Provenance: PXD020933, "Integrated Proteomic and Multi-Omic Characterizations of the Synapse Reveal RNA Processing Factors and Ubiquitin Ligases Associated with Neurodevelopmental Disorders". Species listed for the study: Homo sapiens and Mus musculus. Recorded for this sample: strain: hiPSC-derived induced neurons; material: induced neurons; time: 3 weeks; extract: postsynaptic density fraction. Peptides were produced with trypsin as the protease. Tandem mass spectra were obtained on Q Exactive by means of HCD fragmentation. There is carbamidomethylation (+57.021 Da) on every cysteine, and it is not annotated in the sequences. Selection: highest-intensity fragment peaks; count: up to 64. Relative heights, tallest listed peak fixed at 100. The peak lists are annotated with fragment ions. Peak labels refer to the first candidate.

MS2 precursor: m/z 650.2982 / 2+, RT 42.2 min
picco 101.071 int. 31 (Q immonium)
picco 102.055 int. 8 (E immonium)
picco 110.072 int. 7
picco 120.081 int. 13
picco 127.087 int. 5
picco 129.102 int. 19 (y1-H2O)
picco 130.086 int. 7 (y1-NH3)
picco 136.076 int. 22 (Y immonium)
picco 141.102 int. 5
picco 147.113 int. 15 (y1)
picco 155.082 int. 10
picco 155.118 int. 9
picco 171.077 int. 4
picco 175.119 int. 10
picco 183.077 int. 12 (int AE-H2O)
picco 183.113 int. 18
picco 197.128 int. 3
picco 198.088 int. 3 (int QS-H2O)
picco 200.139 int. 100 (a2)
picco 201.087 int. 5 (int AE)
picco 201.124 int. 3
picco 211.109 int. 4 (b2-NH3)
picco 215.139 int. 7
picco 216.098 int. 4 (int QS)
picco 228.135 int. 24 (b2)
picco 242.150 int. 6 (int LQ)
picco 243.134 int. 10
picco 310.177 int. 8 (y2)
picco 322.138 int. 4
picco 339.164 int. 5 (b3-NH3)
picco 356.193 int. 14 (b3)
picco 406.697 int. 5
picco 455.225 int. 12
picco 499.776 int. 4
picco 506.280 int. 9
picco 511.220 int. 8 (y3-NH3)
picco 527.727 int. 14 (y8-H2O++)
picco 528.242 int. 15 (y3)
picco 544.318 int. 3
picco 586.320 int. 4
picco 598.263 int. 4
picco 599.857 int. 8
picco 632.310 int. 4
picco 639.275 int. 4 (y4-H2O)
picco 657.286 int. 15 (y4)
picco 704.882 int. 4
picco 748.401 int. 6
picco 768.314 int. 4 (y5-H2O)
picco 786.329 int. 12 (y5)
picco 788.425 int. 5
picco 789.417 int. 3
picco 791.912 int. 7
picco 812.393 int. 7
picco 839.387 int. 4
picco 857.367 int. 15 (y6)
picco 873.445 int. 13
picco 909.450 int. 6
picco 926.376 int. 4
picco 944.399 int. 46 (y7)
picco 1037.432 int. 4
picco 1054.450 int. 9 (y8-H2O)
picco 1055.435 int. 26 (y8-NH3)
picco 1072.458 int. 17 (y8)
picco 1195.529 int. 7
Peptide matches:
1. NLQSAEEW(diox)YK, probability 90%
PTMs: dioxidation on W8
Precursor mass error: +3.0 ppm
Residues whose order the peaks leave open: N1-L2